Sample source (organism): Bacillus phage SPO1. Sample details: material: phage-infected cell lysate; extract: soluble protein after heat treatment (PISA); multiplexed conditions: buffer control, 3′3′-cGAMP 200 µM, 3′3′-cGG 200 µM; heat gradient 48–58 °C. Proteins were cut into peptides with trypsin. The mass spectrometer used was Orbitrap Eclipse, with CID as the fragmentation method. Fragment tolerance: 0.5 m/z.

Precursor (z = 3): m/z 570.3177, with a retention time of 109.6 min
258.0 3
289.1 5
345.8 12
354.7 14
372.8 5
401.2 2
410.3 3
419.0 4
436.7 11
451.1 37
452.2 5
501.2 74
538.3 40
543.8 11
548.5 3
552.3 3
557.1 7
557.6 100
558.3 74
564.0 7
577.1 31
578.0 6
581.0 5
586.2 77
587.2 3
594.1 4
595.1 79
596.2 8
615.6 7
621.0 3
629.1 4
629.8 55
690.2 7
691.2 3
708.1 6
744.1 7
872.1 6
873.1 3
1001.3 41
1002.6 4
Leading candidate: [+304.2071]-EFYQEIGSK[+304.2071]
Match confidence: high
Not ruled out: none
Calculated monoisotopic mass: 1707.9329 Da
Mass error: -0.9 ppm
Intensity explained: 80%
Bonds covered: 7 of 8
Observed mass: 1707.931 Da
Peaks accounted for: 345.8 y4-H2O 2+, 354.7 y4 2+, 419.0 y5 2+, 436.7 b4 2+, 451.1 y1, 452.2 y1 13C, 501.2 b5 2+, 538.3 y2, 557.6 b6 2+, 577.1 b7-H2O 2+ or y3-H2O, 581.0 b2, 586.2 b7 2+, 595.1 y3, 596.2 y3 13C, 629.8 b8 2+, 690.2 y4-H2O, 691.2 y4-H2O 13C, 708.1 y4, 744.1 b3, 872.1 b4, 873.1 b4 13C, 1001.3 b5